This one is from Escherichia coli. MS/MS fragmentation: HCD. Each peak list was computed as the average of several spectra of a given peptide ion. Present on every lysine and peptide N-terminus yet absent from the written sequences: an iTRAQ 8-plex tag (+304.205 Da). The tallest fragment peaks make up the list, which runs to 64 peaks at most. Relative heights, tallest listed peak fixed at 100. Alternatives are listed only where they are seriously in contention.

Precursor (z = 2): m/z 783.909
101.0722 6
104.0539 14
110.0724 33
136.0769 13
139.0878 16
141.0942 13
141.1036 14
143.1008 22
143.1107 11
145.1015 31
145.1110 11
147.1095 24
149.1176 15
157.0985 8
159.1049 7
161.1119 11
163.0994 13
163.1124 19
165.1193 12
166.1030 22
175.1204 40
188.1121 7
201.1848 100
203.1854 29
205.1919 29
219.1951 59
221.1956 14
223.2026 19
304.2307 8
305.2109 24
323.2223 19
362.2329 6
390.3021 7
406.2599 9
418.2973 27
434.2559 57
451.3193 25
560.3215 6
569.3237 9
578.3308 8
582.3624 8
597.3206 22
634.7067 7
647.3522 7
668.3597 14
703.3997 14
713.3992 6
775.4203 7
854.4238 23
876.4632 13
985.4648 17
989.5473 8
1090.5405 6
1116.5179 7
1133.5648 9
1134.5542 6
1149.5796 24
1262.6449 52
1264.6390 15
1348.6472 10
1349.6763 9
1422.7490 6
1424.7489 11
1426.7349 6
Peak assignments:
m/z 451.3193: y1 +K
m/z 582.3624: y2 +M
m/z 713.3992: y3 +M
m/z 1133.5648: y7
m/z 434.2559: b1 +E
m/z 597.3206: b2 +Y
m/z 668.3597: b3 +A
m/z 854.4238: b5 +DA
m/z 985.4648: b6 +M
m/z 1116.5179: b7 +M
m/z 406.2599: a1
m/z 569.3237: a2
m/z 104.0539: imm. M
m/z 136.0769: imm. Y
m/z 305.2109: whole tag
m/z 1134.5542: y7 M+1
Best match: EYADAMMK
Posterior probability: 0.99
Modifications: only the fixed ones; Explained intensity: 24%; Backbone bonds with an ion: 6 of 7; Protein: Dipeptide-binding protein (dppA, P23847); Organism: Escherichia coli